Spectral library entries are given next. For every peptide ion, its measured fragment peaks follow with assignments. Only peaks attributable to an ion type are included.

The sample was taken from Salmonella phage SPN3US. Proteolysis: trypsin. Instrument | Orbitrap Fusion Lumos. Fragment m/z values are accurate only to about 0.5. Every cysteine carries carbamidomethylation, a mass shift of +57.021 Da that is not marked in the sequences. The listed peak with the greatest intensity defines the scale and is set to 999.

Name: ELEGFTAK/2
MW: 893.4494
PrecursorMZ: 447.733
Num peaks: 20
102.2 376 a1
120.2 591 imm(F)
129.1 362 y1-H2O
147.2 404 y1
215.1 841 a2
218.2 474 y2
225.2 318 b2-H2O
243.2 118 b2
319.2 580 y3
344.1 54 a3
354.2 90 b3-H2O
383.3 999 y7++
438.8 913 prec-H2O++
466.3 149 y4
523.3 786 y5
634.3 436 y6-H2O
652.3 727 y6
653.4 97 y6 isotope
747.4 88 y7-H2O
765.5 101 y7
Confidence in the match: near certain

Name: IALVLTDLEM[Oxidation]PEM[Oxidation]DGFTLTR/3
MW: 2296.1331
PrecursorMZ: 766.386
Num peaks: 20
120.2 125 imm(F)
157.1 185 a2 or y1-H2O
175.1 136 y1
185.2 693 b2
246.1 999 y4++
276.2 145 y2
298.2 486 b3
369.3 166 a4
389.3 113 y3
397.3 590 b4
490.3 121 y4
510.3 148 b5
591.8 394 y10++
637.3 132 y5
694.4 243 y6
726.4 89 b7
809.3 166 y7
956.4 494 y8
957.4 92 y8 isotope
1182.5 301 y10
Confidence in the match: near certain

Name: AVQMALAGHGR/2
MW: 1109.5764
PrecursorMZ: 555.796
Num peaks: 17
110.1 285 imm(H)
143.2 937 a2
158.2 216 y1-NH3
171.1 528 b2
175.1 537 y1
215.2 189 y2-NH3
299.2 825 b3
341.3 269 y7++
369.3 366 y3
408.3 204 y4-H2O
409.3 231 y4-NH3
426.3 605 y4
497.3 999 y5
501.2 209 b5
610.3 496 y6
681.4 611 y7
812.4 398 y8
Confidence in the match: near certain